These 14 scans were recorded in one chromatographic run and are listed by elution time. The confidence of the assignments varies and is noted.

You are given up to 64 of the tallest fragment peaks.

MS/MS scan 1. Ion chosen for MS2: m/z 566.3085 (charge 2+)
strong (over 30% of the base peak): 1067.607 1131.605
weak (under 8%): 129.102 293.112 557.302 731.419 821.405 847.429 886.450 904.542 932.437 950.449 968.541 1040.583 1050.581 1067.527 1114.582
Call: M[Oxidation]PRPRPKAY
Match probability: 0.60
Could also be: anything else (0.40)
Explained peaks: 557.302 [precursor-H2O++], 731.419 [y6+], 1131.605 [precursor+]

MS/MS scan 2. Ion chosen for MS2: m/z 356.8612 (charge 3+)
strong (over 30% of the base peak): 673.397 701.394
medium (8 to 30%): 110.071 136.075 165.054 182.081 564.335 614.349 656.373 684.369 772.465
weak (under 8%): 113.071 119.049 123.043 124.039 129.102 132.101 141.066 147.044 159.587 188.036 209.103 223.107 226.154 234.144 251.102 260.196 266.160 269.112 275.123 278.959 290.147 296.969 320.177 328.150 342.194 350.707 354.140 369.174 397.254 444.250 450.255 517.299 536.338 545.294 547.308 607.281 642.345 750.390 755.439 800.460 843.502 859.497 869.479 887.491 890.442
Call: LSVTSGRVSY
Match probability: 0.90
Could also be: nothing close
Explained peaks: 136.075 [imm(Y)], 182.081 [y1+], 251.102 [y2-H2O+], 269.112 [y2+], 342.194 [b7-H2O++], 444.250 [b9++], 517.299 [a6+], 545.294 [b6+], 673.397 [a7+], 684.369 [b7-NH3+], 701.394 [b7+], 772.465 [a8+], 800.460 [b8+], 859.497 [a9+], 869.479 [b9-H2O+], 887.491 [b9+]

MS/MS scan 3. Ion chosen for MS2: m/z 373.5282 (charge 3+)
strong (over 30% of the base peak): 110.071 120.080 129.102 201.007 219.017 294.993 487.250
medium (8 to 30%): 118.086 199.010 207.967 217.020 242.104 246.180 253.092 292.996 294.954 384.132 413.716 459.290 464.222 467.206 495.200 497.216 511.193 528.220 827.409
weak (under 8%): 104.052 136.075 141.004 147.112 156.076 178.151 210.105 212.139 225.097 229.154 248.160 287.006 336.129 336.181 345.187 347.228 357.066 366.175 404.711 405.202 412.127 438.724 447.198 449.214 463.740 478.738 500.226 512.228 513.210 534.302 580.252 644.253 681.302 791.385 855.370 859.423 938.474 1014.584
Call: KMDHLM[Oxidation]TKV
Match probability: 0.85
Could also be: KM[Oxidation]DHLMTKV (0.05)
The peaks do not settle the modification site.
Explained peaks under the best match: 104.052 [imm(M)], 110.071 [imm(H)], 118.086 [y1+], 229.154 [y2-NH3+], 246.180 [y2+], 347.228 [y3+], 495.200 [b4-NH3+], 512.228 [b4+]

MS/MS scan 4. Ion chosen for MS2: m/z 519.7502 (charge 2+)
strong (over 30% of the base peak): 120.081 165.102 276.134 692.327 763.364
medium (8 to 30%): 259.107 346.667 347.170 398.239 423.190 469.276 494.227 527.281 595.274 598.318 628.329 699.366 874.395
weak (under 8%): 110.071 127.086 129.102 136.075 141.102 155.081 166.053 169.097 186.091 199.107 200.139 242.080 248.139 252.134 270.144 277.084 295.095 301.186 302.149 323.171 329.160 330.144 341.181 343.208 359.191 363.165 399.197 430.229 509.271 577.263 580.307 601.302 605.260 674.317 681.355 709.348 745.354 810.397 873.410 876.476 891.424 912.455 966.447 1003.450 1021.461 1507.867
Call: FQAPTAKEM[Oxidation]
Match probability: 0.99
Could also be: nothing close
Explained peaks: 120.081 [imm(F)], 141.102 [AP-CO internal], 166.053 [y1+], 169.097 [AP internal], 199.107 [PT internal], 200.139 [AK internal], 248.139 [a2+], 252.134 [APT-H2O internal], 259.107 [b2-NH3+], 270.144 [APT internal], 276.134 [b2+], 277.084 [y2-H2O+], 295.095 [y2+], 301.186 [TAK internal], 329.160 [b3-H2O+], 330.144 [b3-NH3+], 341.181 [APTA internal], 346.667 [y6++], 347.170 [b3+], 359.191 [y3-CH4SO+], 398.239 [PTAK internal], 423.190 [y3+], 430.229 [y4-CH4SO+], 494.227 [y4+], 527.281 [PTAKE internal], 577.263 [y5-H2O+], 595.274 [y5+], 628.329 [y6-CH4SO+], 674.317 [y6-H2O+], 692.327 [y6+], 699.366 [y7-CH4SO+], 745.354 [y7-H2O+], 763.364 [y7+], 873.410 [y8-H2O+], 874.395 [y8-NH3+], 891.424 [y8+]

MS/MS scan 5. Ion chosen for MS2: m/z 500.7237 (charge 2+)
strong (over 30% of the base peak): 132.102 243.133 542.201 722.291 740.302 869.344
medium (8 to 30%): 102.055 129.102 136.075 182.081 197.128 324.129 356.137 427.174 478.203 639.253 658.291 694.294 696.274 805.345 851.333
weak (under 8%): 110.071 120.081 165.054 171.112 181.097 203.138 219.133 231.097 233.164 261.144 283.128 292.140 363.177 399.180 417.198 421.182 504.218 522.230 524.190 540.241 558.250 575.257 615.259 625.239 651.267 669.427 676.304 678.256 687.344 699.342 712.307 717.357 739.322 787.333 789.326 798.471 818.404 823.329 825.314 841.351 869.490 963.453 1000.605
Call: M[Oxidation]AHADPTEL
Match probability: 0.99
Could also be: nothing close
Explained peaks: 102.055 [imm(E)], 110.071 [imm(H)], 132.102 [y1+], 231.097 [TE internal], 243.133 [y2-H2O+], 261.144 [y2+], 292.140 [b3-CH4SO+], 324.129 [HAD internal], 356.137 [b3+], 363.177 [b4-CH4SO+], 399.180 [a4+], 421.182 [HADP internal], 427.174 [b4+], 478.203 [b5-CH4SO+], 524.190 [b5-H2O+], 542.201 [b5+], 575.257 [b6-CH4SO+], 639.253 [b6+], 676.304 [b7-CH4SO+], 712.307 [a7+], 722.291 [b7-H2O+], 740.302 [b7+], 805.345 [b8-CH4SO+], 841.351 [a8+], 851.333 [b8-H2O+], 869.344 [b8+]

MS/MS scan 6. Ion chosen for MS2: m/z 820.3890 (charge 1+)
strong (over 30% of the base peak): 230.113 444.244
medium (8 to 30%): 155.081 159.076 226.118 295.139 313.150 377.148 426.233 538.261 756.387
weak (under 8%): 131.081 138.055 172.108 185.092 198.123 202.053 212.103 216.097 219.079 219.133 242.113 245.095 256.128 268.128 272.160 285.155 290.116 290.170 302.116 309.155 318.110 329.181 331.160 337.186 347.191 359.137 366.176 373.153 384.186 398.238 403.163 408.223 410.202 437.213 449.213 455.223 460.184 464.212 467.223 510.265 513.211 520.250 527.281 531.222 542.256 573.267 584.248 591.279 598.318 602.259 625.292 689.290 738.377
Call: SAAM[Oxidation]PGASL
Match probability: 0.99
Could also be: nothing close
Explained peaks: 131.081 [a2+], 155.081 [PG internal], 159.076 [b2+], 216.097 [GAS internal], 219.079 [AM[Oxidation] internal], 219.133 [y2+], 226.118 [PGA internal], 230.113 [b3+], 245.095 [M[Oxidation]P internal], 272.160 [y3-H2O+], 290.116 [AAM[Oxidation] internal], 290.170 [y3+], 302.116 [M[Oxidation]PG internal], 313.150 [b4-CH4SO+], 329.181 [y4-H2O+], 347.191 [y4+], 359.137 [b4-H2O+], 373.153 [AM[Oxidation]PG internal], 377.148 [b4+], 410.202 [b5-CH4SO+], 426.233 [y5-H2O+], 444.244 [y5+], 467.223 [b6-CH4SO+], 513.211 [b6-H2O+], 527.281 [y6-CH4SO+], 531.222 [b6+], 538.261 [b7-CH4SO+], 573.267 [y6-H2O+], 584.248 [b7-H2O+], 591.279 [y6+], 598.318 [y7-CH4SO+], 602.259 [b7+], 625.292 [b8-CH4SO+], 689.290 [b8+], 756.387 [precursor-CH4SO+]

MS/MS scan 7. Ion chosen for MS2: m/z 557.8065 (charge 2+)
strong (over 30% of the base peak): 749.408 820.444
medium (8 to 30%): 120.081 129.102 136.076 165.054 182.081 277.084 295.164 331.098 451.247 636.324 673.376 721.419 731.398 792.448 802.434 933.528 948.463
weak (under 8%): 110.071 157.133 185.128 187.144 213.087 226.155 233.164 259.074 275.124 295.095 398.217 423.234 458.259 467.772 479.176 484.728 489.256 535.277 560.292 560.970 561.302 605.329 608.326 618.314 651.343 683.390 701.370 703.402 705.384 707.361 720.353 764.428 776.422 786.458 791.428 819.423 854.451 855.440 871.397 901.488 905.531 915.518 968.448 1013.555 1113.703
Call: FLHHTLALY
Match probability: 0.99
Could also be: nothing close
Explained peaks: 110.071 [imm(H)], 120.081 [imm(F)], 136.076 [imm(Y)], 157.133 [LA-CO internal], 182.081 [y1+], 185.128 [LA internal], 233.164 [a2+], 275.124 [HH internal], 295.164 [y2+], 398.217 [b3+], 423.234 [HTLA internal], 458.259 [b8-H2O++], 489.256 [LHHT internal], 535.277 [b4+], 608.326 [a5+], 618.314 [b5-H2O+], 636.324 [b5+], 731.398 [b6-H2O+], 749.408 [b6+], 792.448 [a7+], 802.434 [b7-H2O+], 820.444 [b7+], 854.451 [y7+], 905.531 [a8+], 915.518 [b8-H2O+], 933.528 [b8+]

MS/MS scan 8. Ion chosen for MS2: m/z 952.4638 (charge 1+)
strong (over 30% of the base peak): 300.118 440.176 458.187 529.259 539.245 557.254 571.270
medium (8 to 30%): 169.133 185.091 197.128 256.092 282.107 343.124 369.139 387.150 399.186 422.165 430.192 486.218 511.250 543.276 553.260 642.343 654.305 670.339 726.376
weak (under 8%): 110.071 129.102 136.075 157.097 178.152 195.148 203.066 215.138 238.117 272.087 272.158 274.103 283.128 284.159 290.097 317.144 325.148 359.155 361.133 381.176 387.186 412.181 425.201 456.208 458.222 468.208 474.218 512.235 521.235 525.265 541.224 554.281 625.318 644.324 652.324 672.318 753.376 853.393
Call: VPSDSAITY
Match probability: 0.99
Could also be: nothing close
Explained peaks: 136.075 [imm(Y)], 169.133 [a2+], 197.128 [b2+], 256.092 [DSA-H2O internal], 272.087 [SDS-H2O internal], 272.158 [SAI internal], 274.103 [DSA internal], 282.107 [PSD-H2O internal], 283.128 [y2+], 284.159 [b3+], 290.097 [SDS internal], 300.118 [PSD internal], 361.133 [SDSA internal], 381.176 [b4-H2O+], 387.150 [PSDS internal], 387.186 [DSAI internal], 399.186 [b4+], 458.187 [PSDSA internal], 458.222 [a5+], 468.208 [b5-H2O+], 486.218 [b5+], 529.259 [a6+], 539.245 [b6-H2O+], 554.281 [y5+], 557.254 [b6+], 571.270 [PSDSAI internal], 642.343 [a7+], 652.324 [b7-H2O+], 670.339 [b7+], 753.376 [b8-H2O+], 853.393 [y8+]

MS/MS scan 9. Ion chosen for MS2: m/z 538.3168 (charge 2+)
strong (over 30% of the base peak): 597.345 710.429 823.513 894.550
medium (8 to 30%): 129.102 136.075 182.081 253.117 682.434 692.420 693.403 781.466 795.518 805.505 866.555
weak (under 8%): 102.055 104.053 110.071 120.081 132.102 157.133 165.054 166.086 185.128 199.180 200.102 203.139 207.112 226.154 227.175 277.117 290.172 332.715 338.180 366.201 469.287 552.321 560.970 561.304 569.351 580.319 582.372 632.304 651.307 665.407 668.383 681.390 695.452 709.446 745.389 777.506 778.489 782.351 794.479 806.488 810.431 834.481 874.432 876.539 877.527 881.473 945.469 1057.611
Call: QLRAQILAY
Match probability: 0.99
Could also be: nothing close
Explained peaks: 136.075 [imm(Y)], 157.133 [LA-CO internal], 182.081 [y1+], 185.128 [LA internal], 199.180 [IL-CO internal], 200.102 [AQ internal], 227.175 [IL internal], 253.117 [y2+], 290.172 [b5-H2O++], 366.201 [y3+], 469.287 [b4+], 569.351 [a5+], 580.319 [b5-NH3+], 597.345 [b5+], 682.434 [a6+], 692.420 [b6-H2O+], 693.403 [b6-NH3+], 710.429 [b6+], 795.518 [a7+], 805.505 [b7-H2O+], 806.488 [b7-NH3+], 823.513 [b7+], 834.481 [y7+], 866.555 [a8+], 876.539 [b8-H2O+], 877.527 [b8-NH3+], 894.550 [b8+]

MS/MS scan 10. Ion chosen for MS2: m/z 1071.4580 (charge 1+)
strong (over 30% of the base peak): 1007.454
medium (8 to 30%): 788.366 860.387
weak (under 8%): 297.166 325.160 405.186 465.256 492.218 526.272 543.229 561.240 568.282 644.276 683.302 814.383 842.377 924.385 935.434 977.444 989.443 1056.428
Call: [Gln->pyro-Glu]-QGRPSSM[Oxidation]YF
Match probability: 0.60
Could also be: anything else (0.40)
Explained peaks: 297.166 [a3+], 325.160 [b3+], 405.186 [b4-NH3+], 492.218 [b5-NH3+], 683.302 [y6-CH4SO+], 842.377 [b8-CH4SO+], 1007.454 [precursor-CH4SO+]

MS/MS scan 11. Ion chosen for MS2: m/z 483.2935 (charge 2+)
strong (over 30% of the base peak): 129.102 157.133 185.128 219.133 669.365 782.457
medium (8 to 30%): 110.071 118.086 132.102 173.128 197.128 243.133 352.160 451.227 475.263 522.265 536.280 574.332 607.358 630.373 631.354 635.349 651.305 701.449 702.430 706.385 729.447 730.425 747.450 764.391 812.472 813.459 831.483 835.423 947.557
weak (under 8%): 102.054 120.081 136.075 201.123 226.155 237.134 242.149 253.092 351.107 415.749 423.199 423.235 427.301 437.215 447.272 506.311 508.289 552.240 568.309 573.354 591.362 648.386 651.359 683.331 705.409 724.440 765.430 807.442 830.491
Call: QLLHVGVTV
Match probability: 0.99
Could also be: nothing close
Explained peaks: 110.071 [imm(H)], 118.086 [y1+], 201.123 [y2-H2O+], 219.133 [y2+], 242.149 [b2+], 415.749 [b8-H2O++], 475.263 [b4-NH3+], 573.354 [b5-H2O+], 574.332 [b5-NH3+], 591.362 [b5+], 630.373 [b6-H2O+], 631.354 [b6-NH3+], 648.386 [b6+], 724.440 [y7+], 730.425 [b7-NH3+], 747.450 [b7+], 830.491 [b8-H2O+]

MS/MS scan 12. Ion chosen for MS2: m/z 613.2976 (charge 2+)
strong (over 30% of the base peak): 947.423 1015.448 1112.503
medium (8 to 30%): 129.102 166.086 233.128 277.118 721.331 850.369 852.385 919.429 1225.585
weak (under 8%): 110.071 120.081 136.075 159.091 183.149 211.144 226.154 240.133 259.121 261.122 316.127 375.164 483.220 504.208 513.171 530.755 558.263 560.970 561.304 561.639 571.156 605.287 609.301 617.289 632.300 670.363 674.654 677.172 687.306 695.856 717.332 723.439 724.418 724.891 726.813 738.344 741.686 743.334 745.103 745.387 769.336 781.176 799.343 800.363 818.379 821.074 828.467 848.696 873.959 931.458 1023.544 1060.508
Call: LPYNEKWEF
Match probability: 0.99
Could also be: nothing close
Explained peaks: 120.081 [imm(F)], 136.075 [imm(Y)], 159.091 [imm(W)], 166.086 [y1+], 183.149 [a2+], 211.144 [b2+], 233.128 [PY-CO internal], 261.122 [PY internal], 277.118 [y2-H2O+], 316.127 [WE internal], 375.164 [PYN internal], 504.208 [PYNE internal], 530.755 [b8++], 558.263 [NEKW internal], 609.301 [y4+], 617.289 [b5+], 632.300 [PYNEK internal], 738.344 [y5+], 745.387 [b6+], 818.379 [PYNEKW internal], 852.385 [y6+], 931.458 [b7+], 1015.448 [y7+], 1060.508 [b8+], 1112.503 [y8+], 1225.585 [precursor+]

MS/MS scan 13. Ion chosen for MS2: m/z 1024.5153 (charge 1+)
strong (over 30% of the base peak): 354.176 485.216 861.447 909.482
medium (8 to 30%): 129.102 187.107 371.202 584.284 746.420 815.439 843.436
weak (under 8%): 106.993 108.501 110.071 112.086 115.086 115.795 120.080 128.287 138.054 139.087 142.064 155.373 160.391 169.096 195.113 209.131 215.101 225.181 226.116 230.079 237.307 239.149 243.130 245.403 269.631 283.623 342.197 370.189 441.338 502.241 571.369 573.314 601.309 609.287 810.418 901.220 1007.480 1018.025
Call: DVRMVIEY
Match probability: 0.99
Could also be: nothing close
Explained peaks: 112.086 [imm(R-NH3)], 187.107 [a2+], 215.101 [b2+], 371.202 [b3+], 485.216 [b4-NH3+], 502.241 [b4+], 573.314 [a5+], 584.284 [b5-NH3+], 601.309 [b5+], 810.418 [y6+], 815.439 [a7+], 843.436 [b7+], 909.482 [y7+], 1007.480 [precursor-NH3+]

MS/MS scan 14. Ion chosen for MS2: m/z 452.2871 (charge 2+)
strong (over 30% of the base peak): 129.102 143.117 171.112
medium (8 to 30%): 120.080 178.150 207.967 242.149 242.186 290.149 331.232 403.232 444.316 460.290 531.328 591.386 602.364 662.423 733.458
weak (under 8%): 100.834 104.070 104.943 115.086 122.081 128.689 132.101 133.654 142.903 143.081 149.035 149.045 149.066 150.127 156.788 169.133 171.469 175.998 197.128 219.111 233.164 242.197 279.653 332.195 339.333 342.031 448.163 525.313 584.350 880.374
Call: GLAAFLKAI
Match probability: 0.99
Could also be: nothing close
Explained peaks: 115.086 [AA-CO internal], 120.080 [imm(F)], 132.101 [y1+], 143.081 [AA internal], 143.117 [a2+], 171.112 [b2+], 219.111 [AF internal], 242.149 [b3+], 242.186 [LK internal], 290.149 [AAF internal], 331.232 [y3+], 332.195 [AFL internal], 403.232 [LAAF internal], 444.316 [y4+], 460.290 [AFLK internal], 591.386 [y5+], 662.423 [y6+], 733.458 [y7+]

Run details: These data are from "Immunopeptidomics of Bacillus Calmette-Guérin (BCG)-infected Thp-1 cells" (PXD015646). The sample: organism: Homo sapiens infected with Mycobacterium bovis BCG; strain: THP-1; material: macrophage-like cells (PMA-differentiated); treatment: infection with BCG-GFP; extract: HLA class I-bound peptides (W6/32 immunoprecipitation); fraction: pooled even HPLC fractions. Digestion protocol: none (no protease). Recorded on Orbitrap Fusion Lumos.